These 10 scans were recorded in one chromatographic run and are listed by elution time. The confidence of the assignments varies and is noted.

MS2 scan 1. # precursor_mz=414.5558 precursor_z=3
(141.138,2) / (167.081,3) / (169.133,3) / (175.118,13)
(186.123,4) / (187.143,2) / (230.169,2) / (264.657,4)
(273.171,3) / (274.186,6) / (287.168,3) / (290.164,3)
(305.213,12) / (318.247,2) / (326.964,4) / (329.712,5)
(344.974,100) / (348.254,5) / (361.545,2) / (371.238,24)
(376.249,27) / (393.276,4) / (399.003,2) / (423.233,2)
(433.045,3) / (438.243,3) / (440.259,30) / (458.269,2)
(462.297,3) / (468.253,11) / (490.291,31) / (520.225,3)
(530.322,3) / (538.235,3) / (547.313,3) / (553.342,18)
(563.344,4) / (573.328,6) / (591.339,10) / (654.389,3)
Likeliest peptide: (+304.21)-ANTLS(+79.97)PVR, 99%
Mods: a TMTpro tag on the N-terminus and phosphorylation on S5
Precursor mass error: -3.7 ppm
Residues whose order the peaks leave open: none
Annotated peaks: y1 = 175.118, y3²⁺ = 186.123, y2 = 274.186, whole tag = 305.213, a1 = 348.254, y3 = 371.238, b1 = 376.249, y4-H3PO4 = 440.259, a2 = 462.297, b2 = 490.291, y4-H2O = 520.225, y4 = 538.235, y5-H3PO4 = 553.342, a3 = 563.344, b3-H2O = 573.328, b3 = 591.339, y6-H3PO4 = 654.389

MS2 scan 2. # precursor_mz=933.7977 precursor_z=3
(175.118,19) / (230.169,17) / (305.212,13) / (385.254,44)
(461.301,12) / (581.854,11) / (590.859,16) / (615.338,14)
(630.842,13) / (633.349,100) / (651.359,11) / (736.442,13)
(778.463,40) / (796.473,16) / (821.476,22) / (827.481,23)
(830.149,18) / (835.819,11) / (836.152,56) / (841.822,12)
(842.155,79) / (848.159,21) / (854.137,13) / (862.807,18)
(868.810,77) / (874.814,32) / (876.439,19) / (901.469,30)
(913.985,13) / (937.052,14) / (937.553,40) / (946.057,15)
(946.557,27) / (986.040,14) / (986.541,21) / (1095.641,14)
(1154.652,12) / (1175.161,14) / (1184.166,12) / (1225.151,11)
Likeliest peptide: (+304.21)-SGTT(+79.97)PK(+304.21)PVTNAT(+79.97)PGRT(+79.97)PLR, 45% or (+304.21)-S(+79.97)GTTPK(+304.21)PVTNAT(+79.97)PGRT(+79.97)PLR, 30%
Annotated peaks for the first candidate: y1 = 175.118, whole tag = 305.212, y3 = 385.254, b6-H3PO4²⁺ = 581.854, b6²⁺ = 630.842, b4-H3PO4 = 633.349, y7-H3PO4 = 778.463, y7 = 876.439, y15-H3PO4²⁺ = 986.040, y15-H3PO4²⁺ isotope = 986.541

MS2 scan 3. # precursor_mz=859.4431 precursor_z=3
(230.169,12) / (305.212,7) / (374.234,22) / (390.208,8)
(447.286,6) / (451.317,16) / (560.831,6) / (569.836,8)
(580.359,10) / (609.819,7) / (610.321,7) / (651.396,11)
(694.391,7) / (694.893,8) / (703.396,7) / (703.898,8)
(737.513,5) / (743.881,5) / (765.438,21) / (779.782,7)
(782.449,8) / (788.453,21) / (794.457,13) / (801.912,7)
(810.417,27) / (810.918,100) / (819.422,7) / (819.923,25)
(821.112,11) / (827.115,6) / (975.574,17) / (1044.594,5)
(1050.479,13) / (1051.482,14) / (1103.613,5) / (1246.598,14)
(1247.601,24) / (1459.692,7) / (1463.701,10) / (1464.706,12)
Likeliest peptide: (+304.21)-K(+304.21)SS(+79.97)TGSPTS(+79.97)PINAEK(+304.21), 40% or (+304.21)-K(+304.21)S(+79.97)STGSPTS(+79.97)PINAEK(+304.21), 25% or (+304.21)-K(+304.21)SSTGS(+79.97)PTS(+79.97)PINAEK(+304.21), 15% or (+304.21)-K(+304.21)SS(+79.97)TGS(+79.97)PTSPINAEK(+304.21), 5%
Annotated peaks for the first candidate: whole tag = 305.212, b3-H3PO4²⁺ = 447.286, y1 = 451.317, b6-H3PO4²⁺ = 569.836, y2 = 580.359, b6-H2O²⁺ = 609.819, b6-H2O²⁺ isotope = 610.321, y3 = 651.396, b1 = 737.513, y4 = 765.438, y6 = 975.574, y7-H3PO4 = 1044.594

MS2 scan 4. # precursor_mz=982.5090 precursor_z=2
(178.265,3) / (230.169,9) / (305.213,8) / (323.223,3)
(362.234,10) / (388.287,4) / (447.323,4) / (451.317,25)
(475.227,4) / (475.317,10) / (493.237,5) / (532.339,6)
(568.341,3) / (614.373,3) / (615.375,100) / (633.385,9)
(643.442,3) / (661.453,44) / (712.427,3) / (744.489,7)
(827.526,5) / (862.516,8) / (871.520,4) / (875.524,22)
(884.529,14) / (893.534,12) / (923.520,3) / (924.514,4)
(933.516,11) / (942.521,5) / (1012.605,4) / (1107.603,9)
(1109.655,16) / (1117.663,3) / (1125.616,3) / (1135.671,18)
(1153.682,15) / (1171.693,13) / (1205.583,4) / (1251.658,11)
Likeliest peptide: (+304.21)-GIGT(+79.97)PPNTT(+79.97)PIK(+304.21), 95%
Mods: a TMTpro tag on the N-terminus, phosphorylation on T4, phosphorylation on T9 and a TMTpro tag on K12
Precursor mass error: -2.2 ppm
Residues whose order the peaks leave open: P5-T9, P10-I11
Annotated peaks: whole tag = 305.213, b1 = 362.234, a2 = 447.323, y1 = 451.317, b2 = 475.317, b3 = 532.339, b4-H3PO4 = 615.375, y3-H2O = 643.442, y3 = 661.453, b5-H3PO4 = 712.427, y4-H3PO4 = 744.489, b7-H3PO4 = 923.520, parent-H3PO4²⁺ = 933.516, y8-H3PO4 = 1153.682, b9-H3PO4 = 1205.583, y8 = 1251.658

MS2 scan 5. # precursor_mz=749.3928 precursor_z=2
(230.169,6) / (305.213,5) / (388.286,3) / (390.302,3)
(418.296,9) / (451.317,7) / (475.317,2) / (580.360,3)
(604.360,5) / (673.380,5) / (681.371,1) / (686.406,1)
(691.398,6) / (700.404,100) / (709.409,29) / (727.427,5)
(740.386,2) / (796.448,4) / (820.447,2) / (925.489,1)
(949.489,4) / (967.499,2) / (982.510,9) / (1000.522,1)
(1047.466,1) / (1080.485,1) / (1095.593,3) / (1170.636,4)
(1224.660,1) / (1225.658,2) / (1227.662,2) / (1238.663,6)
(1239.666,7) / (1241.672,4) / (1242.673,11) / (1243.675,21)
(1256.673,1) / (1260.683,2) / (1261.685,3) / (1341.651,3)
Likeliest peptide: (+304.21)-LGES(+79.97)FEK(+304.21), 98%
Mods: a TMTpro tag on the N-terminus, phosphorylation on S4 and a TMTpro tag on K7
Precursor mass error: -4.2 ppm
Residues whose order the peaks leave open: none
Annotated peaks: whole tag = 305.213, a1 = 390.302, b1 = 418.296, y1 = 451.317, b2 = 475.317, y2 = 580.360, b3 = 604.360, b4-H3PO4 = 673.380, parent-H3PO4²⁺ = 700.404, y3 = 727.427, parent-H2O²⁺ = 740.386, y4-H3PO4 = 796.448, b5-H3PO4 = 820.447, y5-H3PO4 = 925.489, b6-H3PO4 = 949.489, y6-H3PO4 = 982.510, b6 = 1047.466, y6 = 1080.485

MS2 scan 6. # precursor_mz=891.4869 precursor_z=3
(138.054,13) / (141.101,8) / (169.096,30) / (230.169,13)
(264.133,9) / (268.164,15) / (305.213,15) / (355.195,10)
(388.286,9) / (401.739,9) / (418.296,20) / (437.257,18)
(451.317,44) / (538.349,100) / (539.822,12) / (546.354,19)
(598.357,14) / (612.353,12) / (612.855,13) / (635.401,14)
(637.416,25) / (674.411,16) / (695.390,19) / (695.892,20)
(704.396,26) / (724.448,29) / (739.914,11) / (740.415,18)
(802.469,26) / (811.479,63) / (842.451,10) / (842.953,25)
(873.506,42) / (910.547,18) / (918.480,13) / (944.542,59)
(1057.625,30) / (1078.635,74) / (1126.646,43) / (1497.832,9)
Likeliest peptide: (+304.21)-LQQQAALS(+79.97)PTTAPAVSSVSK(+304.21), 98%
Mods: a TMTpro tag on the N-terminus, phosphorylation on S8 and a TMTpro tag on K20
Precursor mass error: -2.0 ppm
Residues whose order the peaks leave open: S8-A12, P13-A14
Annotated peaks: internal AP-CO = 141.101, internal AP = 169.096, internal PAV = 268.164, whole tag = 305.213, internal PAVS = 355.195, b1 = 418.296, y1 = 451.317, y2 = 538.349, y8²⁺ = 539.822, b2 = 546.354, y3 = 637.416, b3 = 674.411, y4 = 724.448, b4 = 802.469, y5 = 811.479, b5 = 873.506, y6 = 910.547, b6 = 944.542, b7 = 1057.625, y8 = 1078.635, b8-H3PO4 = 1126.646

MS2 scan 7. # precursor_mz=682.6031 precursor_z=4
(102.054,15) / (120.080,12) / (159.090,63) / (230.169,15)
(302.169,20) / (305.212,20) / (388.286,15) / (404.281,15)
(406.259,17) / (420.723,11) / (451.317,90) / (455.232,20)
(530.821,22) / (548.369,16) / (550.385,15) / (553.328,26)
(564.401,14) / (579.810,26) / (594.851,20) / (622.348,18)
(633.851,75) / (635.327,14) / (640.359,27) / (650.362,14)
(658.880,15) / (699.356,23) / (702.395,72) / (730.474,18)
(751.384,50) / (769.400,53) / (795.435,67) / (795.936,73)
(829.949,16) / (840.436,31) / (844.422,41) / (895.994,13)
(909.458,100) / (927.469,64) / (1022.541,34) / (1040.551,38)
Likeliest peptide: (+304.21)-TFSEASIWSQQSSRPS(+79.97)LK(+304.21), 60% or (+304.21)-TFSEASIWSQQSS(+79.97)RPSLK(+304.21), 20% or (+304.21)-TFSEASIWSQQS(+79.97)SRPSLK(+304.21), 15%
Annotated peaks for the first candidate: E immonium = 102.054, F immonium = 120.080, W immonium = 159.090, whole tag = 305.212, b1 = 406.259, y1 = 451.317, y7-H3PO4²⁺ = 530.821, b2 = 553.328, y2 = 564.401, y7²⁺ = 579.810, y8-H3PO4²⁺ = 594.851, b3-H2O = 622.348, y8-NH3²⁺ = 635.327, b3 = 640.359, y9-H3PO4²⁺ = 658.880, y9-NH3²⁺ = 699.356, y10-H3PO4²⁺ = 702.395, y4-H3PO4 = 730.474, y10²⁺ = 751.384, b4 = 769.400, y11-H3PO4²⁺ = 795.435, y11-H3PO4²⁺ isotope = 795.936, b5 = 840.436, y11²⁺ = 844.422, b6-H2O = 909.458, b6 = 927.469, b7-H2O = 1022.541, b7 = 1040.551

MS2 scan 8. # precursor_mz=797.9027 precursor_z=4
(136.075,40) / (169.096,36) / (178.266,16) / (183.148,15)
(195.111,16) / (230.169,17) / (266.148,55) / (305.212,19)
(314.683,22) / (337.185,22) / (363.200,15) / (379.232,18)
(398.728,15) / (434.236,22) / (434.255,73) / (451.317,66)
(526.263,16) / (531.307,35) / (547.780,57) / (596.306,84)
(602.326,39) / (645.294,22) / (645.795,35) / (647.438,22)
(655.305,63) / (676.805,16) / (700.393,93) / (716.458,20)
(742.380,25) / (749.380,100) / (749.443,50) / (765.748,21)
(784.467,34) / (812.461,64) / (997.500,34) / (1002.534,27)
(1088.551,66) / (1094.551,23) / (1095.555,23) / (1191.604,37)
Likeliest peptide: (+304.21)-EPPPAYEPPAPAPAPLPPPSAPSVQSS(+79.97)R, 40% or (+304.21)-EPPPAYEPPAPAPAPLPPPSAPS(+79.97)VQSSR, 20% or (+304.21)-EPPPAYEPPAPAPAPLPPPSAPSVQS(+79.97)SR, 20% or (+304.21)-EPPPAYEPPAPAPAPLPPPS(+79.97)APSVQSSR, 5%
Annotated peaks for the first candidate: Y immonium = 136.075, internal PPA = 266.148, whole tag = 305.212, internal PAPA = 337.185, internal PPPA = 363.200, internal PAPL = 379.232, b1 = 434.255, internal PPPAY = 526.263, b2 = 531.307, y11-H3PO4²⁺ = 547.780, y12-H3PO4²⁺ = 596.306, y12²⁺ = 645.294, y12²⁺ isotope = 645.795, internal PPPAYE = 655.305, y7-H3PO4 = 742.380, y10-H3PO4 = 997.500, b7 = 1088.551, y11-H3PO4 = 1094.551, y11-H3PO4 isotope = 1095.555, y12-H3PO4 = 1191.604

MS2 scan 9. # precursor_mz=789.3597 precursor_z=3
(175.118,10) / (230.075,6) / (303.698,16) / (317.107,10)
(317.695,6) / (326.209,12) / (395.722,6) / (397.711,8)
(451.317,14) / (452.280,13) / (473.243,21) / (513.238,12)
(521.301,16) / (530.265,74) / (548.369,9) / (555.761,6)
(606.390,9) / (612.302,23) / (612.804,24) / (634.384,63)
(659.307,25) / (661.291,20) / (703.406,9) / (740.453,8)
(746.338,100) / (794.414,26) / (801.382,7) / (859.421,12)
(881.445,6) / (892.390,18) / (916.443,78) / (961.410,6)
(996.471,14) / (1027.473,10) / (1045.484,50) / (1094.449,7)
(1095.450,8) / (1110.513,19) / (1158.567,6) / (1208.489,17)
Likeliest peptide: (+304.21)-FS(+79.97)LC(+57.02)SDNLEGISEGPSNR, 99%
Mods: a TMTpro tag on the N-terminus, phosphorylation on S2 and carbamidomethylation on C4
Precursor mass error: -0.4 ppm
Residues whose order the peaks leave open: S2-C4, S5-D6, P15-N17
Annotated peaks: y1 = 175.118, internal DN = 230.075, internal SDN = 317.107, b1 = 452.280, y4 = 473.243, y5-NH3 = 513.238, b2-H3PO4 = 521.301, y5 = 530.265, b3-H3PO4 = 634.384, y6 = 659.307, y7 = 746.338, b4-H3PO4 = 794.414, y8 = 859.421, b5-H3PO4 = 881.445, b4 = 892.390, y9 = 916.443, b5-H2O = 961.410, b6-H3PO4 = 996.471, y10-H2O = 1027.473, y10 = 1045.484, b6 = 1094.449, b6 isotope = 1095.450, b7-H3PO4 = 1110.513, y11 = 1158.567, b7 = 1208.489

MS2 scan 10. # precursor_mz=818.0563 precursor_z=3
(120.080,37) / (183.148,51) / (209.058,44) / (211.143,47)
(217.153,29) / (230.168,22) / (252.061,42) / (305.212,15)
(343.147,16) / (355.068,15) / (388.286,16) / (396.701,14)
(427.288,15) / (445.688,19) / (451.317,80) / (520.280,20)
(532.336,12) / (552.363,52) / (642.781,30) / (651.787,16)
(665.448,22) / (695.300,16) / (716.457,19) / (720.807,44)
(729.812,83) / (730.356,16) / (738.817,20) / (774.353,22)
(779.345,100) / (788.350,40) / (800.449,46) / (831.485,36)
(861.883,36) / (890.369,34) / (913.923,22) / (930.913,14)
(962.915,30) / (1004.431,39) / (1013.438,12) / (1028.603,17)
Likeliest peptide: (+304.21)-RM(+15.99)S(+79.97)DPESVSSVFSDTPIVV, 95%
Mods: a TMTpro tag on the N-terminus, oxidation on M2 and phosphorylation on S3
Precursor mass error: -3.8 ppm
Residues whose order the peaks leave open: R1-D4, P5-V8, S13-D14, P16-I17
Annotated peaks: F immonium = 120.080, internal PI-CO = 183.148, internal PI = 211.143, y2 = 217.153, whole tag = 305.212, b4-H3PO4²⁺ = 396.701, y4 = 427.288, b4²⁺ = 445.688, b8-H2O²⁺ = 642.781, b8²⁺ = 651.787, b9²⁺ = 695.300, b10-H2O²⁺ = 729.812, b10²⁺ = 738.817, b11-H2O²⁺ = 779.345, b11²⁺ = 788.350, b12²⁺ = 861.883, b4 = 890.369, b14-H3PO4²⁺ = 913.923, b14²⁺ = 962.915, b15-H2O²⁺ = 1004.431, b15²⁺ = 1013.438

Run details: Proteolytic enzyme: trypsin. Precursors were fragmented using HCD.